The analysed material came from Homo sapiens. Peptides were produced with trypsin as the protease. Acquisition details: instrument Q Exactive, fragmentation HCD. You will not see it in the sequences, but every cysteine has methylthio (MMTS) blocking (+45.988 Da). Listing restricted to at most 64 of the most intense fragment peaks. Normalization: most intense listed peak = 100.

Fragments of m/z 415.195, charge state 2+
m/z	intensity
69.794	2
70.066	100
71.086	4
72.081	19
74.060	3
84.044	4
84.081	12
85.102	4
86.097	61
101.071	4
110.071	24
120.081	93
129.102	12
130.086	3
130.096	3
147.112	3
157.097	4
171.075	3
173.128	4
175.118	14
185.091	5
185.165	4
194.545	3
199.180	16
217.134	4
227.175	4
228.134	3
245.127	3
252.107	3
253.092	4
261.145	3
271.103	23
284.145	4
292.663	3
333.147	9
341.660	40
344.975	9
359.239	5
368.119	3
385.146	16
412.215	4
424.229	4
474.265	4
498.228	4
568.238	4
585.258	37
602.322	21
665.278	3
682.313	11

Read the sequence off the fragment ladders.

The 2+ precursor at m/z 415.195 corresponds to a neutral mass of 828.375 Da.

We read the y series from the C-terminus, starting from water plus a proton (19.018):
y2 271.103: +252.085 = maybe D + H; order not shown
y3 385.146: +114.043 = N
y4 498.228: +113.082 = L/I
y5 585.258: +87.030 = S
y6 682.313: +97.055 = P
Subtracting the last y ion from MH+: 147.07 = F

Partial sequence: FPSLN{252.085}. Read L as L or I.

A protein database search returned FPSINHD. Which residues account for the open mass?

HD weighs 252.086, for the gap of 252.085.
Total: 828.377 Da calculated, 828.375 Da from the precursor.

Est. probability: 99%
Ion assignments: immonium P (70.066) | immonium L/I (86.097) | immonium H (110.071) | immonium F (120.081) | int(PS-CO) (157.097) | int(PS) (185.091) | a2 (217.134) | int(IN) (228.134) | b2 (245.127) | int(NH) (252.107) | y2-H2O (253.092) | y2 (271.103) | y6-NH3 2+ (333.147) | y6 2+ (341.660) | y3-NH3 (368.119) | y3 (385.146) | int(PSIN) (412.215) | y4 (498.228) | y5-NH3 (568.238) | y5 (585.258) | y6 (682.313)